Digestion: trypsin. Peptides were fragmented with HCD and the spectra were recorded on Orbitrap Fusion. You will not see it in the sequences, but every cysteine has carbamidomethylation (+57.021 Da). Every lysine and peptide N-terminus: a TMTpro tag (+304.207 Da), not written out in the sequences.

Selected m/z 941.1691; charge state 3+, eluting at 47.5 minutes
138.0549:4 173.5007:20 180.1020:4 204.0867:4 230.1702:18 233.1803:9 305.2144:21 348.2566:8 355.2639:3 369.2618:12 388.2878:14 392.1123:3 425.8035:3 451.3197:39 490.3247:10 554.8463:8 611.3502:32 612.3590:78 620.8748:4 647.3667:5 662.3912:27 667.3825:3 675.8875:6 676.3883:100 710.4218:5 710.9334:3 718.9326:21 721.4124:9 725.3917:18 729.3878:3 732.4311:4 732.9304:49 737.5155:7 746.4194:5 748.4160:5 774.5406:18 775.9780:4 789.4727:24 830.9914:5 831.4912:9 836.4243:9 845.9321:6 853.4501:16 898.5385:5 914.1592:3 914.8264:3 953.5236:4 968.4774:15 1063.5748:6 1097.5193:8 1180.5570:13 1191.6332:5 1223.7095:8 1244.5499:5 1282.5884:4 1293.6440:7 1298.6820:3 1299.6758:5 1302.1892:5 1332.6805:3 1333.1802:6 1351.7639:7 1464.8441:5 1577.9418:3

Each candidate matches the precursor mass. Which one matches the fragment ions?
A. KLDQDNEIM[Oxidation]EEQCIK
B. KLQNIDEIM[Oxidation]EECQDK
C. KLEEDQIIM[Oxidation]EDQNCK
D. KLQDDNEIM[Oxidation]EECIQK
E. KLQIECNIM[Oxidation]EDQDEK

C = KLEEDQIIM[Oxidation]EDQNCK.

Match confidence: very high
Marked peaks: tag ion 305.2144, b(1)++ 369.2618, int. M[Oxidation]ED 392.1123, b(2)++ 425.8035, y(1) 451.3197, b(3)++ 490.3247, b(4)++ 554.8463, y(2) 611.3502, b(5)++ 612.3590, b(6)-H2O++ 667.3825, b(6)++ 676.3883, y(3) 725.3917, b(7)++ 732.9304, b(1) 737.5155, b(8)++ 789.4727, y(4)-NH3 836.4243, y(4) 853.4501, y(5) 968.4774, y(6) 1097.5193, y(7)-CH4SO 1180.5570, b(5) 1223.7095, y(7) 1244.5499, y(8)-CH4SO 1293.6440, b(6) 1351.7639, b(7) 1464.8441, b(8) 1577.9418